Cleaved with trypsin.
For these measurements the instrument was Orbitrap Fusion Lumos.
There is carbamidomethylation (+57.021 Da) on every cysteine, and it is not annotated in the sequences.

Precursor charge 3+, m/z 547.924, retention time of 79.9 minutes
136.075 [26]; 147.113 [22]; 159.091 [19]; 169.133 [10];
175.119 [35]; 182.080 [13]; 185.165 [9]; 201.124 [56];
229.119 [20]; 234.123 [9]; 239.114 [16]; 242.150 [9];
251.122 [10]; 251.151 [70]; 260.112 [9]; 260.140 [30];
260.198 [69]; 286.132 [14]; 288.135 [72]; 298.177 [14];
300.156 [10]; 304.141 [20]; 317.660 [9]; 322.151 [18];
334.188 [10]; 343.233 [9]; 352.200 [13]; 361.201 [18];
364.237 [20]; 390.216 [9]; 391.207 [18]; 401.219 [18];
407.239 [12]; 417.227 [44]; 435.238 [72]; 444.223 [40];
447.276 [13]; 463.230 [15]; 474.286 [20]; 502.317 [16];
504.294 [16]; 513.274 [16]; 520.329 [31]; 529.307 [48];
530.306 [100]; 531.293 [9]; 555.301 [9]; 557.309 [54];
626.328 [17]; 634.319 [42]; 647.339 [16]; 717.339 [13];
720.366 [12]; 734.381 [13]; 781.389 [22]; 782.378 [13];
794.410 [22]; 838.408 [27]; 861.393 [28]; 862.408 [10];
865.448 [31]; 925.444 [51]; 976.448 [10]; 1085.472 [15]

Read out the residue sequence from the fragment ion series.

The neutral mass is 1640.750 Da for the 3+ precursor at m/z 547.924.

y ladder as read from the C-terminus, with water plus a proton (19.018) as the base:
y1 175.119: +156.101 = R
y2 361.201: +186.082 = W
y3 474.286: +113.085 = L/I
y4 634.319: +160.033 = C(+57.02)
y5 781.389: +147.070 = F
y6 838.408: +57.019 = G
y7 925.444: +87.036 = S
y8 1085.472: +160.028 = C(+57.02)
Gap from the last y ion to MH+: 556.29 = an open gap

b series, read from the N-terminus, starting from a proton (1.007):
b? 444.223: +443.216 = an open gap
b? 557.309: +113.086 = L/I
b? 717.339: +160.030 = C(+57.02)
b? 861.393: +144.054 = possibly G + S

That gives [443.216 Da]LCSGFCLWR; these steps do not settle the rest. Each L may be isoleucine.

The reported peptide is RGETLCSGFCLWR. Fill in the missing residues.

- RGET: calculated 443.213, observed 443.216
The peptide's calculated mass is 1640.755 Da.

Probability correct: 99%
Assigned peaks: {"Imm-W": 159.09, "y1": 175.12, "y4^2+": 317.66, "y2": 361.20, "b4": 444.22, "y3": 474.29, "b5": 557.31, "y4": 634.32, "b6": 717.34, "y5": 781.39, "y6": 838.41, "b8": 861.39, "y7": 925.44, "y8": 1085.47}